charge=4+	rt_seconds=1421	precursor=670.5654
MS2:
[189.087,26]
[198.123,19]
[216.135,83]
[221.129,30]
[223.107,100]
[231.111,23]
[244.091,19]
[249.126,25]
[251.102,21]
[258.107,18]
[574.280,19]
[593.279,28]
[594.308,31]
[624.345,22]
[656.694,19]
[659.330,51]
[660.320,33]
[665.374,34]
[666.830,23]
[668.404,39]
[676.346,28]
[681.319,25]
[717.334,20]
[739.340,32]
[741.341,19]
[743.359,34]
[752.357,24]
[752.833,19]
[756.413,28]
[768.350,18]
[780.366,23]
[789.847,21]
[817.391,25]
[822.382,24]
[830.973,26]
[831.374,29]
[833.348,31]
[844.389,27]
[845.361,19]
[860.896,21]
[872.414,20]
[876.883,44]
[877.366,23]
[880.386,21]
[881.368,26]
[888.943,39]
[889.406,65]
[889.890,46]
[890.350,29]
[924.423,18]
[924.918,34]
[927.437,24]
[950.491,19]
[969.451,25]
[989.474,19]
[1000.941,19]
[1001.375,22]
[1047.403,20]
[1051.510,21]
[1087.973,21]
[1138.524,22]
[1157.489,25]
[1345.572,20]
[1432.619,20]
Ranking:
- KQFTSSTSYNRGDSTFESKSYKM	highly likely
Mods: none
Molecular formula: C115H175N31O41S
Calculated monoisotopic mass: 2678.2282 Da
Mass error: +1.6 ppm
Matched intensity: 11%
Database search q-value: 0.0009
Taxon: Homo sapiens
Precursor neutral mass: 2678.232 Da
Fragment annotation:
m/z 743.359: y6+
m/z 681.319: y12-H2O++
m/z 822.382: b15-NH3++
m/z 780.366: b14++
m/z 1138.524: y20++
m/z 1087.973: y19++
m/z 872.414: y7+
m/z 1000.941: y17++
m/z 768.350: y13++

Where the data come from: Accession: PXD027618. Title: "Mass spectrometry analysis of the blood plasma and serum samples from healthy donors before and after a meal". Taxon: Homo sapiens. Conditions of this sample: material: blood serum; clinical group: healthy; extract: endogenous peptides (below 10 kDa ultrafiltrate, C18 desalted). Prep note: protease digestion skipped. For these measurements the instrument was Q Exactive HF.